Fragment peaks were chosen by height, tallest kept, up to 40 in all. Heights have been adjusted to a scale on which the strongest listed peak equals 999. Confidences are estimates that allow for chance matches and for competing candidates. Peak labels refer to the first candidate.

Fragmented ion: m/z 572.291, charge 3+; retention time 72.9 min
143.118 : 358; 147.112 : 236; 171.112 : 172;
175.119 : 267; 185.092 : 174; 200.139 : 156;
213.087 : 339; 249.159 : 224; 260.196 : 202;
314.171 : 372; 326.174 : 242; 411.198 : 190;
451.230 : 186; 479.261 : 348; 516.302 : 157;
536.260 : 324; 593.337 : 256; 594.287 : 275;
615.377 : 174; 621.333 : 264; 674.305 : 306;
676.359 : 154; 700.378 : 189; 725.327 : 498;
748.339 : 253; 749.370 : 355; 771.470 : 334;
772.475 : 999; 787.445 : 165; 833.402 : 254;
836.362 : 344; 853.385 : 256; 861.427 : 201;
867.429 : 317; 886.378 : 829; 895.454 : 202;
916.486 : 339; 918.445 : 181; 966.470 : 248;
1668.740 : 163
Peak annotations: 725.327 y(6) | 479.261 y(4) | 836.362 y(7)-NH3 | 594.287 y(5) | 621.333 b(6) | 853.385 y(7) | 593.337 a(6) | 966.470 y(8) | 147.112 y(1) | 411.198 b(4)
Peptide matches:
  VSHSPLQLQMDFGQK (prob. 99%)
Molecular formula: C75H119N21O23S
Theoretical neutral mass: 1713.8508 Da
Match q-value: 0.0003
Neutral mass: 1713.851 Da
Termini: one end was not made by the enzyme
Order not shown by the fragments: V1-S4, P5-L6, F12-Q14

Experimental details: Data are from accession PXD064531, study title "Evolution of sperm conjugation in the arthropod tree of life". Sample details: organism: Cuerna striata; material: spermatostyles (pooled from several males); extract: SDS-PAGE gel slice, in-gel tryptic digest; fraction: gel slice 4. Peptides were produced with trypsin as the protease. The data come from Orbitrap Fusion Lumos.